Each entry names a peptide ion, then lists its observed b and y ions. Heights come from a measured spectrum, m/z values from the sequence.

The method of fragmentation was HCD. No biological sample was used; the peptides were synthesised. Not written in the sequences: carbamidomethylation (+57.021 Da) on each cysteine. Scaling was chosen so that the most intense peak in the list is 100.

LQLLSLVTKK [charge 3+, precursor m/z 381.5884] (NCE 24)
147.11 Th / 15 (y1) | 188.63 Th / 3 (y3++) | 238.17 Th / 14 (y4++) | 242.15 Th / 64 (b2) | 275.21 Th / 15 (y2) | 294.71 Th / 7 (y5++) | 338.22 Th / 17 (y6++) | 355.23 Th / 24 (b3) | 376.26 Th / 64 (y3) | 394.77 Th / 31 (y7++) |
451.31 Th / 83 (y8++) | 468.32 Th / 7 (b4) | 475.32 Th / 71 (y4) | 515.34 Th / 30 (y9++) | 555.35 Th / 14 (b5) | 588.41 Th / 22 (y5) | 668.43 Th / 5 (b6) | 675.44 Th / 100 (y6) | 788.52 Th / 28 (y7)

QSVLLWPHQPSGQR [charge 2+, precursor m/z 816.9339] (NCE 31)
175.12 Th / 6 (y1) | 216.10 Th / 7 (b2) | 315.17 Th / 12 (b3) | 405.20 Th / 4 (y7++) | 428.25 Th / 10 (b4) | 453.73 Th / 8 (y8++) | 541.33 Th / 5 (b5) | 544.28 Th / 20 (y5) | 545.30 Th / 5 (b9++) | 546.77 Th / 1 (y9++) |
672.34 Th / 7 (y6) | 709.39 Th / 3 (y12++) | 729.88 Th / 5 (b13++) | 809.40 Th / 9 (y7) | 906.45 Th / 100 (y8) | 1092.53 Th / 34 (y9) | 1205.62 Th / 11 (y10) | 1318.70 Th / 4 (y11)

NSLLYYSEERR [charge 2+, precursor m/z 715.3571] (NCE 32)
175.12 Th / 54 (y1) | 202.08 Th / 51 (b2) | 315.17 Th / 100 (b3) | 331.22 Th / 44 (y2) | 420.20 Th / 5 (y6++) | 428.25 Th / 28 (b4) | 460.26 Th / 16 (y3) | 501.74 Th / 13 (y7++) | 558.28 Th / 16 (y8++) | 589.31 Th / 3 (y4) |
591.31 Th / 7 (b5) | 614.82 Th / 21 (y9++) | 658.34 Th / 18 (y10++) | 676.34 Th / 13 (y5) | 754.38 Th / 2 (b6) | 839.40 Th / 17 (y6) | 1002.46 Th / 20 (y7) | 1115.55 Th / 10 (y8) | 1228.63 Th / 3 (y9) | 1255.60 Th / 9 (b10)

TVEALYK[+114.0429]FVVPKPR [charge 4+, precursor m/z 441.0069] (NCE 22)
201.12 Th / 67 (b2) | 249.16 Th / 23 (y4++) | 272.17 Th / 6 (y2) | 298.70 Th / 15 (y5++) | 330.17 Th / 9 (b3) | 348.23 Th / 5 (y6++) | 362.23 Th / 11 (y8+++) | 400.27 Th / 1 (y3) | 401.20 Th / 21 (b4) | 416.58 Th / 37 (y9+++) |
421.77 Th / 47 (y7++) | 454.27 Th / 28 (y10+++) | 460.25 Th / 3 (b7++) | 477.95 Th / 21 (y11+++) | 497.32 Th / 79 (y4) | 514.29 Th / 13 (b5) | 520.97 Th / 100 (y12+++) | 533.78 Th / 1 (b8++) | 542.83 Th / 64 (y8++) | 553.99 Th / 42 (y13+++) |
596.39 Th / 13 (y5) | 624.37 Th / 63 (y9++) | 677.35 Th / 3 (b6) | 680.91 Th / 33 (y10++) | 695.46 Th / 5 (y6) | 716.43 Th / 20 (y11++) | 780.95 Th / 4 (y12++) | 842.52 Th / 3 (y7) | 1066.56 Th / 2 (b8)

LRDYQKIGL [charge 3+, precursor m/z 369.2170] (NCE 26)
132.10 Th / 31 (y1) | 189.12 Th / 25 (y2) | 193.11 Th / 9 (b3++) | 270.19 Th / 18 (b2) | 274.64 Th / 2 (b4++) | 279.68 Th / 3 (y5++) | 302.21 Th / 14 (y3) | 385.22 Th / 100 (b3) | 402.72 Th / 5 (b6++) | 430.30 Th / 80 (y4) |
459.26 Th / 8 (b7++) | 487.77 Th / 52 (b8++) | 496.78 Th / 35 (y8++) | 548.28 Th / 43 (b4) | 558.36 Th / 14 (y5) | 676.34 Th / 29 (b5) | 804.44 Th / 12 (b6)